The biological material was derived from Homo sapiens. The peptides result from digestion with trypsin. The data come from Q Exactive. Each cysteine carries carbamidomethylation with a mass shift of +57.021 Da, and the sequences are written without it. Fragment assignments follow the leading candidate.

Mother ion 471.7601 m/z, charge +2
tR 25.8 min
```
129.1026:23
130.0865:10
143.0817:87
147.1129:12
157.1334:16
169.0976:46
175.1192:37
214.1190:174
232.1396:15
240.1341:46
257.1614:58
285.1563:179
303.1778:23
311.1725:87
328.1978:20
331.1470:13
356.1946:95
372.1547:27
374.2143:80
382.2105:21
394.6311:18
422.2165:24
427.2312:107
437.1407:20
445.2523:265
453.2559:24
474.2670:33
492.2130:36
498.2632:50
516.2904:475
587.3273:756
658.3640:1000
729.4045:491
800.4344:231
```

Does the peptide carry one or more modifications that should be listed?
No modifications to list.

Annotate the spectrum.
175.1192 y1 +R, 232.1396 y2 +G, 303.1778 y3 +A, 374.2143 y4 +A, 445.2523 y5 +A, 516.2904 y6 +A, 587.3273 y7 +A, 658.3640 y8 +A, 729.4045 y9 +A, 800.4344 y10 +A, 143.0817 b2 +AA, 214.1190 b3 +A, 285.1563 b4 +A, 356.1946 b5 +A, 427.2312 b6 +A, 498.2632 b7 +A, 257.1614 a4, 328.1978 a5

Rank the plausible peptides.
* AAAAAAAAAAGR (99%)

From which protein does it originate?
Polypyrimidine tract-binding protein 2 (PTBP2, Q9UKA9), residues 315 to 326.

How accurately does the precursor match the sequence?
The calculated m/z equals 471.7594; accordingly, the error equals +1.5 ppm.

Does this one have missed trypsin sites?
Zero.